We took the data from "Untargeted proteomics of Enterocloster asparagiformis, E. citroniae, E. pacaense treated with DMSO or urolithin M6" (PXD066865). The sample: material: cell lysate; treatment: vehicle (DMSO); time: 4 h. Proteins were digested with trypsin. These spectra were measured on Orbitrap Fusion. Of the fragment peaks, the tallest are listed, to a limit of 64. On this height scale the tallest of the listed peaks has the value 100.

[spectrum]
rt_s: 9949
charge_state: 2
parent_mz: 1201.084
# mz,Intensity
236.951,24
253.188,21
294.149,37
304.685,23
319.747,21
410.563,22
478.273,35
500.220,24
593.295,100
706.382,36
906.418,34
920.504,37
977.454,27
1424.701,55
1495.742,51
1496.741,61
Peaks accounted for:
y2 +M(ox)K 294.149
y4 +AI 478.273
y5 +D 593.295
y6 +I 706.382
y8 +TL 920.504
y12 1424.701
y13 +A 1495.742
b8 906.418
b9 +A 977.454
y13 13C 1496.741
Ranked matches: {"ASFTEEQLADNFQTLIDAIM(ox)K": "90%"}
Mods: oxidation on M20
Calculated mass: 2400.1519 Da
Matched intensity: 78%
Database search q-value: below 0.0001
From protein: Large ribosomal subunit protein uL1 (rplA, A0ABV1D9S0)
Position in protein: 178-198
Species: Enterocloster hominis
Observed mass: 2400.153 Da